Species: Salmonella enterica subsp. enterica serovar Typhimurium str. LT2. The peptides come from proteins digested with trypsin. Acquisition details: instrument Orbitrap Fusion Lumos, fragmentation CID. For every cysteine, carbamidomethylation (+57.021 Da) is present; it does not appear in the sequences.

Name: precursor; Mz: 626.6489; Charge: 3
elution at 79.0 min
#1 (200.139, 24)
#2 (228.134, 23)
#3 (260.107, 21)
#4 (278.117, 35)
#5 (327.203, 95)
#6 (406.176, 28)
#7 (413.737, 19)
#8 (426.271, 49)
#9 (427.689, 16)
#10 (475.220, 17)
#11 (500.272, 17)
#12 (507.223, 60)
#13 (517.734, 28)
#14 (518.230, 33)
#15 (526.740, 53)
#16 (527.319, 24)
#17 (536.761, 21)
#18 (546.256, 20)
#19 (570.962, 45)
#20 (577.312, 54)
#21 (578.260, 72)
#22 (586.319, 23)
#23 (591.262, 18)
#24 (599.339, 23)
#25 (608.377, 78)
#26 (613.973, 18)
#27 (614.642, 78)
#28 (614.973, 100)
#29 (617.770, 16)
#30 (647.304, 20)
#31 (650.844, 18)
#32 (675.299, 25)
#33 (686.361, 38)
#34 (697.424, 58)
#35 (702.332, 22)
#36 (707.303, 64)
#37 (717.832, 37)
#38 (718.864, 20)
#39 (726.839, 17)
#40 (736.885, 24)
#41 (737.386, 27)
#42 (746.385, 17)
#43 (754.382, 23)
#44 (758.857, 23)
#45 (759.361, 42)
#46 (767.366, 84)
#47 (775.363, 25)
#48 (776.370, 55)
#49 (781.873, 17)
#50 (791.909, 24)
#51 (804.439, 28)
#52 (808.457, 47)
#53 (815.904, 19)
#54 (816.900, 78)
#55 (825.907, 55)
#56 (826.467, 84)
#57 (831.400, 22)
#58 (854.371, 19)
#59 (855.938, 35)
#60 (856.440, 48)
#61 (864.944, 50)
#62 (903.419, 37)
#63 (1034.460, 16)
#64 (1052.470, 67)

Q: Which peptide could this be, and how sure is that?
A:
1) NLVVTVAEPTFEATQQM, almost certain, 99%

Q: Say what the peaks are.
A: {"b3": 327.203, "b8": 826.467, "b6-H2O": 608.377, "y5": 578.260, "y9": 1052.470, "y6": 707.303, "y4": 507.223, "b7": 697.424, "b4": 426.271, "b8-H2O": 808.457, "y2": 278.117, "y3": 406.176, "a2": 200.139, "b5": 527.319, "b2": 228.134, "y2-H2O": 260.107, "internal PTFEA": 546.256, "internal PTFEAT": 647.304, "y7": 854.371, "internal EPTF": 475.220, "y9-H2O": 1034.460}

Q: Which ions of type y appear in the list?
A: y2, y3, y4, y5, y6, y7 and y9.

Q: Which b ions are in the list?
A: b2, b3, b4, b5, b7 and b8.